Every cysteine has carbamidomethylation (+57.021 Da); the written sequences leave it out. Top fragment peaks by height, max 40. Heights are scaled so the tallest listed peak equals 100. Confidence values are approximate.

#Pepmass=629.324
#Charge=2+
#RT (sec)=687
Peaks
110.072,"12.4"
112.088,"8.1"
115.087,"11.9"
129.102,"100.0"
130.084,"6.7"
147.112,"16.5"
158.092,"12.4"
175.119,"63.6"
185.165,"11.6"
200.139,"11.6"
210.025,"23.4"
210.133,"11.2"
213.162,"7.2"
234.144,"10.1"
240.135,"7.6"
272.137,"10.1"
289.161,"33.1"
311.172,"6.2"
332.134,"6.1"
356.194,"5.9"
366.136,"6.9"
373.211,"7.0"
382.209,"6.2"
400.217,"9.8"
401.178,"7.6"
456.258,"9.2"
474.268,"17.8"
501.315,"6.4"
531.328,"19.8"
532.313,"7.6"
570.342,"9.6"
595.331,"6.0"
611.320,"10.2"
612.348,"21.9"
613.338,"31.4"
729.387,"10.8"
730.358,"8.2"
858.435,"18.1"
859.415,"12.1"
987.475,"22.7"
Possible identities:
1) AAKEEAERPEK (confidence 0.99)
Elemental formula: C52H88N16O20; Calculated monoisotopic mass: 1256.6361 Da; Source protein: Glucosidase 2 subunit beta (Prkcsh, O08795); Organism: Mus musculus
Peaks accounted for:
y1-H2O 129.102
y8 987.475
y7 858.435
y1 147.112
a2 115.087
y6 729.387
b4 400.217
imm R-NH3 112.088
y3 373.211
y1-NH3 130.084
b4-H2O 382.209
y6-H2O²⁺ 356.194

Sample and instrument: Sample organism: Mus musculus. The sample: strain: C57BL/6J; material: retina; extract: global proteome (no glycan enrichment). For digestion, trypsin was used. Acquisition: HCD on LTQ Orbitrap Velos.